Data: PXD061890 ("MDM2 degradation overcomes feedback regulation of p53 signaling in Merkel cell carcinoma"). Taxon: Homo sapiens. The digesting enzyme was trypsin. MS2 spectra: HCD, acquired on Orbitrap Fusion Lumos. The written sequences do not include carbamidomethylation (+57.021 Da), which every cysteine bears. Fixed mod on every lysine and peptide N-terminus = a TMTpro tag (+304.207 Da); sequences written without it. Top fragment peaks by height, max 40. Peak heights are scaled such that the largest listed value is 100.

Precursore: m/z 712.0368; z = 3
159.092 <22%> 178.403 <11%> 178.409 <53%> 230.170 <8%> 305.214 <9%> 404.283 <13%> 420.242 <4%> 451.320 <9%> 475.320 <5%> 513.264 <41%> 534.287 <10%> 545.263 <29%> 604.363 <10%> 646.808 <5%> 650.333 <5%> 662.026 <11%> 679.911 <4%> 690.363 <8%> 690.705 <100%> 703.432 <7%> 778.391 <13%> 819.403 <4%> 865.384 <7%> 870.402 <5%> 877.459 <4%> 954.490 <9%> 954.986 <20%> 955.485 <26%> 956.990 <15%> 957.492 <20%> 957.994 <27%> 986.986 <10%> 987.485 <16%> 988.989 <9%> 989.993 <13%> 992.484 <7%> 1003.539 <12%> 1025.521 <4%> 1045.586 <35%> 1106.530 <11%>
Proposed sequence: VAEVLNDPENM(+15.99)EK + a sodium ion in place of a proton (+21.982 Da) (site open)
Confidence: fairly confident
Alternatives: none
Protein match: Kinesin light chain 1 (KLC1, Q07866)
Position in protein: 506-518
Assigned peaks:
| m/z | ion |
|---|---|
| 305.214 | cleaved tag |
| 404.283 | b1 |
| 451.320 | y1 |
| 475.320 | b2 |
| 513.264 | y6-CH4SO(2+) |
| 545.263 | y6(2+) |
| 604.363 | b3 |
| 690.705 | p-CH4SO(3+) |
| 703.432 | b4 |
| 1025.521 | y6-CH4SO |
| 1045.586 | b7 |